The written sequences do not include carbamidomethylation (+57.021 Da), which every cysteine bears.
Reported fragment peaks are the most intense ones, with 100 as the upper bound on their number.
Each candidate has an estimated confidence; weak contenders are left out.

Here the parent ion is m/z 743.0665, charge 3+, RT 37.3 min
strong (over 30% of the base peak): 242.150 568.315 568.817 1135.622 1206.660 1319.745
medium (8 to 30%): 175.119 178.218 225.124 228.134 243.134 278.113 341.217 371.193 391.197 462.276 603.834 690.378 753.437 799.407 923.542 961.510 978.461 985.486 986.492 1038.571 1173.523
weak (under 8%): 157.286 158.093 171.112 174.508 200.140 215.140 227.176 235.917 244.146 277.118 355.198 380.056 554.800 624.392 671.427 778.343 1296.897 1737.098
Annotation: 1135.62 -> y10 | 1206.66 -> y11 | 242.15 -> b2 | 568.82 -> y10++ isotope | 568.32 -> y10++ | 1319.75 -> y12 | 923.54 -> y8 | 278.11 -> int. YN | 603.83 -> y11++ | 753.44 -> y6 | 1038.57 -> y9 | 228.13 -> int. NI | 462.28 -> y8++ | 341.22 -> int. NII | 225.12 -> b2-NH3 | 175.12 -> y1 | 243.13 -> int. IE | 391.20 -> int. YNI | 371.19 -> b3 | 778.34 -> b6-NH3 | 624.39 -> y5 | 227.18 -> int. II | 277.12 -> int. EF | 215.14 -> int. IE-CO | 171.11 -> int. GI | 158.09 -> y1-NH3 | 200.14 -> y3-NH3++
Call: LQEFYNIIAPDGIEAHIKR
Assignment confidence: near certain, 99%
Mods: none
Elemental formula: C102H159N27O29
Calculated mass: 2226.1797 Da
Mass error: -0.9 ppm
Share of listed intensity explained: 78%
Backbone bonds with an ion: 10 of 18
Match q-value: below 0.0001
Protein: Uncharacterized protein (Fjoh_2059, A5FI83)
Measured neutral mass: 2226.178 Da
Stretches of unproven order: L1-Q2, F4-I7, G12-I13, A15-K18

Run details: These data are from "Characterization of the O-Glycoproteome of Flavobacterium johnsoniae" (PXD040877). In terms of species, the sample is from Flavobacterium johnsoniae UW101. Sample conditions: strain: UW101; extract: SDS-PAGE gel bands, trypsin digest. The digesting enzyme was trypsin. The instrument used was Orbitrap Fusion Lumos.